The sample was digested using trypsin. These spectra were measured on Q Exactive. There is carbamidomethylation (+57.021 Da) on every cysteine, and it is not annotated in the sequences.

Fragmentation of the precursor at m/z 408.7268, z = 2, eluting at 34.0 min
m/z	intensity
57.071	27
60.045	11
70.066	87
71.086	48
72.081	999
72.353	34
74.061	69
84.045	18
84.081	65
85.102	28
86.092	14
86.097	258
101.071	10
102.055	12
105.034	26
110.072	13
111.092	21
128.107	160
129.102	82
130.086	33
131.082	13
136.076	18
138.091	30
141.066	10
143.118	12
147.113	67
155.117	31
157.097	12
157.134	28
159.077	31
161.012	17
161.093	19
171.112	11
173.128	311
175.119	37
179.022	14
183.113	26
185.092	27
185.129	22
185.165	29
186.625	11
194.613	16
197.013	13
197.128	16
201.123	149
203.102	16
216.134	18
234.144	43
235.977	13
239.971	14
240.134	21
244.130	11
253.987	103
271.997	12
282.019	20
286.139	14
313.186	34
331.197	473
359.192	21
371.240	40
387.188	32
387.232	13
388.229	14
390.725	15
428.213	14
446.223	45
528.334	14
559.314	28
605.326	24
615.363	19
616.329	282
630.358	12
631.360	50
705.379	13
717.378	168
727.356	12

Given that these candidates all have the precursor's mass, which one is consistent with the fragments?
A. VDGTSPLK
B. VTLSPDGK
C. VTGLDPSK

Option: C; peptide: VTGLDPSK.

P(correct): 99%
Annotation:
* 60.045 = immonium S
* 70.066 = immonium P
* 72.081 = immonium V
* 74.061 = immonium T
* 84.081 = immonium K-NH3
* 86.097 = immonium L/I
* 129.102 = y1-H2O
* 130.086 = y1-NH3
* 131.082 = int TG-CO
* 141.066 = int TG-H2O
* 143.118 = int GL-CO
* 147.113 = y1
* 157.097 = int PS-CO
* 159.077 = int TG
* 171.112 = int GL
* 173.128 = a2
* 183.113 = b2-H2O
* 185.092 = int PS
* 201.123 = b2
* 216.134 = y2-H2O
* 234.144 = y2
* 240.134 = b3-H2O
* 286.139 = int GLD
* 313.186 = y3-H2O
* 331.197 = y3
* 359.192 = y7(2+)
* 387.188 = int TGLD
* 428.213 = y4-H2O
* 446.223 = y4
* 559.314 = y5
* 616.329 = y6
* 717.378 = y7